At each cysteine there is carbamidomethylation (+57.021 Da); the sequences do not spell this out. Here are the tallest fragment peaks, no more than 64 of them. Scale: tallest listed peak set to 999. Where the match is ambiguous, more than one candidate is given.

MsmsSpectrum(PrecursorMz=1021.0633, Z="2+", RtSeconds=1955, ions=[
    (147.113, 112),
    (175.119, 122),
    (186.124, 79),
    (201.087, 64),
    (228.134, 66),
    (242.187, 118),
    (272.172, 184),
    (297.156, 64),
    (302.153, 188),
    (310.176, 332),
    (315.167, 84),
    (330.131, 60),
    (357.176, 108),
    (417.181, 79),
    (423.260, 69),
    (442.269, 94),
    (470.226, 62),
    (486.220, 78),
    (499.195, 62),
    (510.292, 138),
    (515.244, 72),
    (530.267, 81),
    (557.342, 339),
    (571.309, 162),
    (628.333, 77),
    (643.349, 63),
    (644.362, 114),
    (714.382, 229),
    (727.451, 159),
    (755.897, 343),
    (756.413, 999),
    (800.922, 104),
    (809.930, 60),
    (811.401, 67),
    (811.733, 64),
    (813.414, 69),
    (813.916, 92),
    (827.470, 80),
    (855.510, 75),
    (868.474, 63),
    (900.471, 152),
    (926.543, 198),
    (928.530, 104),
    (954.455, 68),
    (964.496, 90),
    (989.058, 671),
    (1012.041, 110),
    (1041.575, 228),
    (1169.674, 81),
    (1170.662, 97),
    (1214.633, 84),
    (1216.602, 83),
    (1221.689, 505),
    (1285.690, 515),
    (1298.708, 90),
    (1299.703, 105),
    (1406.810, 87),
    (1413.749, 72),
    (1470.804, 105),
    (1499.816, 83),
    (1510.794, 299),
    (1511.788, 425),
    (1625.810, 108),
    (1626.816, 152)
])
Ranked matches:
#1 LKAEEGKPM(+15.99)LTIGFSIYK (prob. 90%)
Modified residues: oxidation on M9; Chemical formula: C94H153N21O27S; Error: +7.6 ppm; Intensity explained: 41%; Backbone bonds with an ion: 11 of 17; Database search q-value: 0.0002; Precursor neutral mass: 2040.112 Da
Fragment assignments:
147.113 y1
310.176 y2
423.260 y3
510.292 y4
714.382 y6
827.470 y7
1285.690 y11
643.349 y11++
1470.804 y13
900.471 y16++
242.187 b2
442.269 b4
571.309 b5
628.333 b6
1214.633 b11
809.930 b15++
1221.689 y11-CH4SO
1406.810 y13-CH4SO
800.922 b15-H2O++
989.058 precursor-CH4SO++
1012.041 precursor-H2O++
297.156 int(EGK-H2O)
315.167 int(EGK)
330.131 int(AEE)

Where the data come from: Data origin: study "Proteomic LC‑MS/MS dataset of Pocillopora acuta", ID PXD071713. Organism(s): Pocillopora acuta. The study asks which coral proteins change at the onset of metamorphosis, from swimming planula to the metamorphosis-committed settler (stage 4). Pools of larvae from distinct brooding Pocillopora acuta parent colonies were sampled at both stages to consider maternal carry-over effects. Recorded for this sample: material: whole larvae (pool of 10); time: stage 4 settler. For digestion, trypsin was used. Instrument used: Q Exactive HF. Fragmentation used: HCD.